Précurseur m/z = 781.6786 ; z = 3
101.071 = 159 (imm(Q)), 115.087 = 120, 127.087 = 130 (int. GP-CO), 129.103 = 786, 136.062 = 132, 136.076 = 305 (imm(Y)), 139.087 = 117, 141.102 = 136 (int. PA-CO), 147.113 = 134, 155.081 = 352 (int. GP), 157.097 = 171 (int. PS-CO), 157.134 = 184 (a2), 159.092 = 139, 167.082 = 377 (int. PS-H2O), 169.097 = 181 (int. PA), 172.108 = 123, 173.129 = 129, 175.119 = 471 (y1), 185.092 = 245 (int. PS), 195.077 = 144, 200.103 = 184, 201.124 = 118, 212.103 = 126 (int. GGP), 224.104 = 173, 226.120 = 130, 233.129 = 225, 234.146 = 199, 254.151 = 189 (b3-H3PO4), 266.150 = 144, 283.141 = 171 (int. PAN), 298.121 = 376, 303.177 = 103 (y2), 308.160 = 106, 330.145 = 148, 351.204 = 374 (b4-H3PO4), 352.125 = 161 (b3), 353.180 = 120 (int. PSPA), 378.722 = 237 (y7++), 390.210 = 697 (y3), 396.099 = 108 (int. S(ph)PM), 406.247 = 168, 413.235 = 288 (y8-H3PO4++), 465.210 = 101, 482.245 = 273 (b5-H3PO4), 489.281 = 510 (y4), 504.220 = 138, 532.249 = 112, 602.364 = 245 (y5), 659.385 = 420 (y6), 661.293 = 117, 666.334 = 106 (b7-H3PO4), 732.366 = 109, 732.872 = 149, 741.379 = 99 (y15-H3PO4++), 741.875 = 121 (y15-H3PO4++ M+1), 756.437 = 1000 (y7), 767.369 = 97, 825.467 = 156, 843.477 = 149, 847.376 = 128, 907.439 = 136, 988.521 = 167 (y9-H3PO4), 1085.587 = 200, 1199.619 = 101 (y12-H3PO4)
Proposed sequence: AIS(ph)PMPSPANGGPYS(ph)PGLVSQR
Confidence in the match: strong, 95%
Cleavages seen: 8 of 21; Organism: Neurospora crassa

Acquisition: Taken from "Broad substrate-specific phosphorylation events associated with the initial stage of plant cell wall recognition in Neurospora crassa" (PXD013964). Organism(s): Neurospora crassa. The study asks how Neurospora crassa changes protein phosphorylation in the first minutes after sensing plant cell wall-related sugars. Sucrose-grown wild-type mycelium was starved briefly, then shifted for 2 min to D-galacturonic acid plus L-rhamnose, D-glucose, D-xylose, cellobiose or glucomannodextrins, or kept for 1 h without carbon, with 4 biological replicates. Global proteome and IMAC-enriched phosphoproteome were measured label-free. Sample details: strain: FGSC 2489; genotype: wild type; medium: Vogel's salts, pre-grown on 2% sucrose; treatment: D-galacturonic acid + L-rhamnose; dose: 1 mM each; time: 2 minute; extract: IMAC phosphopeptide enrichment. Protease for the digest: trypsin. The instrument used was Q Exactive.